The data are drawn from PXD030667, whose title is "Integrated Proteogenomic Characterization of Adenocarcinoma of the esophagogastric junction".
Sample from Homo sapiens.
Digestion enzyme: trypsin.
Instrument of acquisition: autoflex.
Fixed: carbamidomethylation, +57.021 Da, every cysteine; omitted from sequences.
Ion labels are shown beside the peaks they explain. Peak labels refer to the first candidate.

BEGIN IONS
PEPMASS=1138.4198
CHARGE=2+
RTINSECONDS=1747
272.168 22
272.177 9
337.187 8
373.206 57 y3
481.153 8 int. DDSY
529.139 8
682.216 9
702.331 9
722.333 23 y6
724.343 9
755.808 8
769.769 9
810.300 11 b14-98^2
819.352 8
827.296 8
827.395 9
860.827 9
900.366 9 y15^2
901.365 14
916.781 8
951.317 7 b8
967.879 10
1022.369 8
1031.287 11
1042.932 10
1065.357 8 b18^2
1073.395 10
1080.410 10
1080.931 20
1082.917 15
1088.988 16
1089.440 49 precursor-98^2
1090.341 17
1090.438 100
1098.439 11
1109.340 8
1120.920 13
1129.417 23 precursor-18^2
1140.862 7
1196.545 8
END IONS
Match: MDDDSYSHHS[+79.9663]GLEYADPEK (0.70); MDDDSYS[+79.9663]HHSGLEYADPEK (0.10); MDDDSY[+79.9663]SHHSGLEYADPEK (0.05)
The site of the modification is ambiguous.
Protein match: Caveolin-2 (CAV2, P51636); Protein's organism: Homo sapiens; Measured neutral mass: 2274.825 Da